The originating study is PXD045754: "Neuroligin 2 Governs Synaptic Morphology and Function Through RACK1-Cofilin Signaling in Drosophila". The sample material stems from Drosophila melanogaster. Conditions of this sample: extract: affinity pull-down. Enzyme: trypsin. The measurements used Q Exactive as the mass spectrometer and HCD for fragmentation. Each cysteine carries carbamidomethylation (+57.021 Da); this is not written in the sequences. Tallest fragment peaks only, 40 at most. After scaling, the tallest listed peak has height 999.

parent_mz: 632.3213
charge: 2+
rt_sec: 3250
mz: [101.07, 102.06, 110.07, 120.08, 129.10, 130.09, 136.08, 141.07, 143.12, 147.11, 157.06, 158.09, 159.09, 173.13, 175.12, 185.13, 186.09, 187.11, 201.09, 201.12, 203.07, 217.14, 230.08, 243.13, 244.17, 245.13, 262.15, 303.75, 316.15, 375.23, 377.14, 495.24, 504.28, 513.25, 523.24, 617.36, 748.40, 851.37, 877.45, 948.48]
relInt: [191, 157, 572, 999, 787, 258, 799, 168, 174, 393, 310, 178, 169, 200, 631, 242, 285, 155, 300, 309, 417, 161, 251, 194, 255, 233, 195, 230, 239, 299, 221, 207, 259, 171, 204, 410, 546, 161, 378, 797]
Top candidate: SDIAEMLELSR [highly likely]
Formula: C52H90N14O20S
Calculated mass: 1262.6177 Da
Intensity explained: 36%
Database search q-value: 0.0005
Protein's organism: Drosophila melanogaster
Measured neutral mass: 1262.628 Da
Order not shown by the fragments: S1-D2
Assigned peaks: y1 175.12, y2 262.15, y3 375.23, y4 504.28, y5 617.36, y6 748.40, y7 877.45, y8 948.48, b2 203.07, b3 316.15, y1-NH3 158.09, y2-NH3 245.13, immonium E 102.06